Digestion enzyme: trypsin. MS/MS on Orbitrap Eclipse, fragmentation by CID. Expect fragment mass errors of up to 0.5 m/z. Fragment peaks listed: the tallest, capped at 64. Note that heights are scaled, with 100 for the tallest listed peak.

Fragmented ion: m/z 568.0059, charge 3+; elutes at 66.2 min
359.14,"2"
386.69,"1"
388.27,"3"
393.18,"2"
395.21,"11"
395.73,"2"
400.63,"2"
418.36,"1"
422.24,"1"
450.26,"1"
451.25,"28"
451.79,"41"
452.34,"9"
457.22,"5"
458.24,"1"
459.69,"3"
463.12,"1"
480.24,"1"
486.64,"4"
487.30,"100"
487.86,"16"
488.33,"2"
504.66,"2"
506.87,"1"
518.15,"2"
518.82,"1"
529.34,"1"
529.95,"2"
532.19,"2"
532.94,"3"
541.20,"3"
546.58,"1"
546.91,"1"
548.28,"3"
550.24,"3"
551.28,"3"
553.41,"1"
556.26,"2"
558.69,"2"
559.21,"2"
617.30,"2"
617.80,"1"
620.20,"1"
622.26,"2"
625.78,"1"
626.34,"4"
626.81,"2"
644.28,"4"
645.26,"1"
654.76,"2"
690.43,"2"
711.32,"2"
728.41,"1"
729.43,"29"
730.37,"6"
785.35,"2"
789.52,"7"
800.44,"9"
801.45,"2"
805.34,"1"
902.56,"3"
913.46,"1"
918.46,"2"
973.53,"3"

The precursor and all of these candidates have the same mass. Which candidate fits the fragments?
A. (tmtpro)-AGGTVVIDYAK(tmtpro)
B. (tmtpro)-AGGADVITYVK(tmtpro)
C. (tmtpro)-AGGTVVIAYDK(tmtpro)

Result: C, (tmtpro)-AGGTVVIAYDK(tmtpro).

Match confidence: almost certain, 99%
Fragment matches:
b6(2+)	395.21
y1	451.25
b7(2+)	451.79
y5(2+)	457.22
b8(2+)	487.30
b10-H2O(2+)	617.30
b5	690.43
y3	729.43
y3 M+1	730.37
b6	789.52
y4	800.44
y4 M+1	801.45
b7	902.56
b8	973.53